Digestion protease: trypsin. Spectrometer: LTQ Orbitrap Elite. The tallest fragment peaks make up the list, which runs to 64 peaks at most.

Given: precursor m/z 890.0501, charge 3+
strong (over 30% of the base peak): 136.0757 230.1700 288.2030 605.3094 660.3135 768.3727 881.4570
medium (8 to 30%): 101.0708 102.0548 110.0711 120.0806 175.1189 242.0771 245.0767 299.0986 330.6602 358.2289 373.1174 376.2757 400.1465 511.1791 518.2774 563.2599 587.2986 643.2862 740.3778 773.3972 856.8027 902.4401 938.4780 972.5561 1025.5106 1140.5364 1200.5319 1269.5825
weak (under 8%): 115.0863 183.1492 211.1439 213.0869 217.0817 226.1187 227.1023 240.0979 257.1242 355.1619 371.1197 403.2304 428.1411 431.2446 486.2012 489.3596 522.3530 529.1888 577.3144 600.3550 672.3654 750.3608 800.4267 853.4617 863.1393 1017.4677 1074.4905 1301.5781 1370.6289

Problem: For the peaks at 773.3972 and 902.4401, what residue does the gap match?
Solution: Taking the difference yields 129.0429, in agreement with glutamate (E), residue mass 129.0426.

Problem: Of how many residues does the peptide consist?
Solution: 22 residues.

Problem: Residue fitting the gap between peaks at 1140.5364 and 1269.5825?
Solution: Difference 129.0461, in line with glutamate (E) (residue mass 129.0426).

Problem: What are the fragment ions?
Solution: [(175.12, "y1 +R"), (288.20, "y2 +I"), (403.23, "y3 +D"), (563.26, "y4 +C[Carbamidomethyl]"), (660.31, "y5 +P"), (330.66, "y5^2"), (773.40, "y6 +L"), (902.44, "y7 +E"), (1017.47, "y8 +D"), (1074.49, "y9 +G"), (431.24, "b2 +[TMT6plex]-SN"), (518.28, "b3 +S"), (605.31, "b4 +S"), (768.37, "b5 +Y"), (881.46, "b6 +L"), (938.48, "b7 +G"), (1025.51, "b8 +S"), (1140.54, "b9 +D"), (1269.58, "b10 +E"), (1370.63, "b11 +T"), (643.29, "y5-NH3"), (1200.53, "y11-H3PO4"), (1301.58, "y12-H3PO4"), (587.30, "b4-H2O"), (750.36, "b5-H2O"), (577.31, "a4"), (740.38, "a5"), (853.46, "a6"), (183.15, "int(LP-CO)"), (211.14, "int(LP)"), (217.08, "int(DE-CO)"), (245.08, "int(DE)"), (373.12, "int(PC[Carbamidomethyl]D)"), (486.20, "int(LPC[Carbamidomethyl]D)"), (102.05, "Imm-E"), (136.08, "Imm-Y"), (230.17, "intact tag")]

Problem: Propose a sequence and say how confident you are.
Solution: [TMT6plex]-SNSSYLGSDETGS[Phospho]GDELPC[Carbamidomethyl]DIR
Confidence in the match: 98%